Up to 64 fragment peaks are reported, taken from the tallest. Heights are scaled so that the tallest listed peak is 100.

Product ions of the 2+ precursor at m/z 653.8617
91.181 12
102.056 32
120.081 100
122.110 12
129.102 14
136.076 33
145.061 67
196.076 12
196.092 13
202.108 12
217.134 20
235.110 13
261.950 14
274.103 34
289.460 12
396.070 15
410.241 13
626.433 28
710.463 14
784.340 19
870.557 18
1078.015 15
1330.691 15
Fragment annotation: 102.056 [imm E] | 120.081 [imm F] | 136.076 [imm Y] | 145.061 [b2+] | 274.103 [b3+] | 626.433 [y5+] | 870.557 [y7+]
Peptide candidates:
#1 SGEYPFPLIKR [good]
PTMs: none
Formula: C62H95N15O16
Cleavages seen: 4 of 10
Measured neutral mass: 1305.709 Da
Order taken from the database: S1-G2, P5-F6, P7-R11

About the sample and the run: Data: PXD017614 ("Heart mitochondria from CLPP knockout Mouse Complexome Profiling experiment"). Origin (species): Mus musculus. Digestion protease: trypsin. Instrument of acquisition: Q Exactive. The software merged each recognised isotope cluster into one peak at charge 1.